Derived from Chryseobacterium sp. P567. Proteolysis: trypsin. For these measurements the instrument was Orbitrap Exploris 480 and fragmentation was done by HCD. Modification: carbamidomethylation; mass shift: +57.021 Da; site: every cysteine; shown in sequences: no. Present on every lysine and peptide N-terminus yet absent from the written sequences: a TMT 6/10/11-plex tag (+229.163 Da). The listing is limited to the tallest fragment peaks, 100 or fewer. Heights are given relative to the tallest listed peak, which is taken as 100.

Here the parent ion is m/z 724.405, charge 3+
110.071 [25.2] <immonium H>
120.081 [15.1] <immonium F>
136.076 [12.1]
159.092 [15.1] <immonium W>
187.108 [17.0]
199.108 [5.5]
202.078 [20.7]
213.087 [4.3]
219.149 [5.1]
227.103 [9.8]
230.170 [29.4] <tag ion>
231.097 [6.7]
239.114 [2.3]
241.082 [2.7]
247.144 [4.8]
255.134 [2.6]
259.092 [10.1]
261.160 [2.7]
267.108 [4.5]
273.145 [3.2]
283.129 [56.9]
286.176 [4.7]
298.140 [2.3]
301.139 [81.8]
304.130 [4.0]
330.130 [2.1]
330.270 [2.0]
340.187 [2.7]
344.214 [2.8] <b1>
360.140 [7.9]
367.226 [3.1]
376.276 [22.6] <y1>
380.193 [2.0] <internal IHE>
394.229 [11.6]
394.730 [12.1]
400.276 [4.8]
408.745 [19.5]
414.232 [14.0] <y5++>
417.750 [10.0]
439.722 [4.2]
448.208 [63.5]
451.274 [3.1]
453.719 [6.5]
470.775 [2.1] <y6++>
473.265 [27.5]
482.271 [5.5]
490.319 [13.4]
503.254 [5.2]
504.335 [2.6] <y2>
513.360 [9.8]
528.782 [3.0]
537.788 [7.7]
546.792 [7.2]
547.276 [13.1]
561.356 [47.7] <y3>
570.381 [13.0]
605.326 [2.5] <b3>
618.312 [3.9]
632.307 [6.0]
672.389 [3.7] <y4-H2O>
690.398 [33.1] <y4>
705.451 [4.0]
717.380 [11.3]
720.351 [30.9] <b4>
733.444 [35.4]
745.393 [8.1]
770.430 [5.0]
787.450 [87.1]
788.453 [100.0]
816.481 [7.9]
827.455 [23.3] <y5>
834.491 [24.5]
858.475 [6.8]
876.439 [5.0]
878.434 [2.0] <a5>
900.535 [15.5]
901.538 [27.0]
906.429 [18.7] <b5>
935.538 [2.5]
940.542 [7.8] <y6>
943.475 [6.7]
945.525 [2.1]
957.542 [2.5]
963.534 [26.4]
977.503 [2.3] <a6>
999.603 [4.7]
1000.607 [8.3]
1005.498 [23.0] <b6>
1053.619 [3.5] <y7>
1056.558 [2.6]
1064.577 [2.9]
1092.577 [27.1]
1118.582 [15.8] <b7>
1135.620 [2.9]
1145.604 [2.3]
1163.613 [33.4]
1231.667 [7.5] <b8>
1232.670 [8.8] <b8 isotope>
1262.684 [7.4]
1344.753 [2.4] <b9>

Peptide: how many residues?
14 amino acid residues.

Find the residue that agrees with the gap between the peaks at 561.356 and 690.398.
For a gap of 129.042, the match is glutamate (E), with residue mass 129.043.

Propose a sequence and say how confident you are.
NFNDWVLLIHEGQK
Probability: 99%

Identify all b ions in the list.
b1, b3, b4, b5, b6, b7, b8 and b9.

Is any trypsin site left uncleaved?
None present.

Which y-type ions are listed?
y1, y2, y3, y4, y5, y6 and y7.

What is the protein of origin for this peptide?
Diphosphomevalonate decarboxylase (EU348_03690, A0A411DIY6, Chryseobacterium indologenes), residues 202 to 215 (not unique: other genes encoding it, 2).